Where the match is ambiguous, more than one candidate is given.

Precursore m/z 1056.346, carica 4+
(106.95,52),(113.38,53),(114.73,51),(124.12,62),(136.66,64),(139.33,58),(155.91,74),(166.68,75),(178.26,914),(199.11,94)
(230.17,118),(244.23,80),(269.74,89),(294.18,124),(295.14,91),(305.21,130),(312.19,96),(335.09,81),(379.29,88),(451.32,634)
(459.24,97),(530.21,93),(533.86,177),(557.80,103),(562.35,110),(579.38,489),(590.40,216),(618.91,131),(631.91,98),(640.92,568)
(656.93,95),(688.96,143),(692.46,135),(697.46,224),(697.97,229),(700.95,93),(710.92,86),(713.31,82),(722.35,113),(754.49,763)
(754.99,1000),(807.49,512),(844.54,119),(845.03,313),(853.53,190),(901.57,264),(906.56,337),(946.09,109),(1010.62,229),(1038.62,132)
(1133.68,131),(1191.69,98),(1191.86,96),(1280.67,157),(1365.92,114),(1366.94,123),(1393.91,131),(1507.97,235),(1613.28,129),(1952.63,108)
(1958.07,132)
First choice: RK[TMTpro]PVLPALTINPTIAEGPSPTSEGASEANLVDLQK[TMTpro] (90%)
Theoretical neutral mass: 4221.3506 Da
Explained intensity: 63%
Bond coverage: 13 of 34
Species: Mus musculus
Measured neutral mass: 4221.355 Da
Order not shown by the fragments: R1-A7, P12-T13, I14-G17, P18-A28, N29-L30
Identified fragments: 451.32 (y1), 579.38 (y2), 692.46 (y3), 807.49 (y4), 906.56 (y5), 1133.68 (y7), 533.86 (b7^2+), 590.40 (b8^2+), 640.92 (b9^2+), 1393.91 (b10), 697.46 (b10^2+), 1507.97 (b11), 754.49 (b11^2+), 853.53 (b13^2+), 1038.62 (b17^2+), 562.35 (y2-NH3), 631.91 (b9-H2O^2+), 844.54 (b13-H2O^2+), 901.57 (b14-NH3^2+), 1365.92 (a10), 199.11 (internal PT), 294.18 (internal PTI-H2O), 312.19 (internal PTI), 305.21 (tag ion), 697.97 (b10^2+ 13C), 754.99 (b11^2+ 13C), 1366.94 (a10 13C)

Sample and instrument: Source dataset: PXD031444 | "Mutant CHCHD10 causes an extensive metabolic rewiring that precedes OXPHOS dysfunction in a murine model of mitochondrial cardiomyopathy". In terms of species, the sample is from Mus musculus. Sample conditions: material: heart. The digesting enzyme was trypsin. Instrument and fragmentation method: Orbitrap Fusion Lumos, HCD.